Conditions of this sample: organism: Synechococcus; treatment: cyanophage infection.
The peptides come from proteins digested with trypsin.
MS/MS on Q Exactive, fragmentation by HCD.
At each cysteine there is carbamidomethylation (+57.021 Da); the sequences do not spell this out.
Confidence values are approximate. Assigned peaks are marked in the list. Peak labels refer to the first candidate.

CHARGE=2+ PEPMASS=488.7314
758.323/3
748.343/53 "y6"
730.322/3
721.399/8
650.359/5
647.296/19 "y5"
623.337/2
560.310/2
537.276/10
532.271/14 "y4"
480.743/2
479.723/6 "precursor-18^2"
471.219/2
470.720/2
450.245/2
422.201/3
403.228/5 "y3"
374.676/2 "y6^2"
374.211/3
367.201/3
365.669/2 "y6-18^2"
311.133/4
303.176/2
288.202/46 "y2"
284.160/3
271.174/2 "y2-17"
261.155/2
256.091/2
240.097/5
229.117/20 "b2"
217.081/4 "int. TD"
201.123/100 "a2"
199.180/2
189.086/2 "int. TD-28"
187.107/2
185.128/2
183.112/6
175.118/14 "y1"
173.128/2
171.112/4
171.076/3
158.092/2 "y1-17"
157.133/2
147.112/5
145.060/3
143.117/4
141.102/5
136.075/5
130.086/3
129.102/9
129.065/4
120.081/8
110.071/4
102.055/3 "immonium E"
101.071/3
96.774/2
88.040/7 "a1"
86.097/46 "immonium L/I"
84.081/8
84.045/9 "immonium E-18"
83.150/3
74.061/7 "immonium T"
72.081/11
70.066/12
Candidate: DLTDEDLR
P(correct): 99%
Alternatives: -
Calculated mass: 975.4509 Da
Error: -2.7 ppm
Explained intensity: 67%
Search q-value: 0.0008
Order not fixed by the main ion series: D1-L2